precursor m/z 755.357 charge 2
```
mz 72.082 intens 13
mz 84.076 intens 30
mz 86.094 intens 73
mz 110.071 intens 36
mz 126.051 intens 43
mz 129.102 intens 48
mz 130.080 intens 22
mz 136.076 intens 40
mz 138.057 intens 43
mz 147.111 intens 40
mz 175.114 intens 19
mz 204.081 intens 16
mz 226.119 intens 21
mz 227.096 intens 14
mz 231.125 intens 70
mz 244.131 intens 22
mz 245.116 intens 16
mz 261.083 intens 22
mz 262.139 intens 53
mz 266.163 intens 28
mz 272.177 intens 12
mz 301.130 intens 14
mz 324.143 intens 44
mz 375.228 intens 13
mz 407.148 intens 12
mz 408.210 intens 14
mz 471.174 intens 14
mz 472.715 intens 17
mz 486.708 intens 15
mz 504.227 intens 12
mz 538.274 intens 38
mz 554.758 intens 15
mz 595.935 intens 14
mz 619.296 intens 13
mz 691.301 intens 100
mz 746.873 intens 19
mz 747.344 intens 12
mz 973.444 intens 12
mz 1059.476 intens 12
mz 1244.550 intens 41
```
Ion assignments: 147.111 = y1 +K, 262.139 = y2 +D, 375.228 = y3 +I, 538.274 = y4 +Y, 472.715 = y7^2+ +NYE, 1244.550 = y9 +WN, 691.301 = y10^2+ +H, 266.163 = b2 +KH, 486.708 = b7^2+, 129.102 = y1-H2O, 130.080 = y1-NH3, 244.131 = y2-H2O, 245.116 = y2-NH3, 746.873 = parent-NH3^2+, 301.130 = WN internal, 324.143 = HW internal, 407.148 = NYE internal, 86.094 = immonium L/I, 110.071 = immonium H, 136.076 = immonium Y
Hits:
#1 KHWNNYEYIDK (confidence 99%)
PTMs: none | Theoretical neutral mass: 1508.7048 Da | Matched intensity: 62% | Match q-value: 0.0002 | Protein's organism: Apis mellifera | Neutral mass: 1508.699 Da | Specificity: one end was not made by the enzyme

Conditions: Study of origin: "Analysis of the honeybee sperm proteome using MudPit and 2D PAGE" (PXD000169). Sample origin: Apis mellifera. Experimental condition: material: sperm; time: adult male, 2-3 weeks after emergence; method: MudPIT, strong cation exchange then C18, Agilent QTOF. Protein cleavage by trypsin.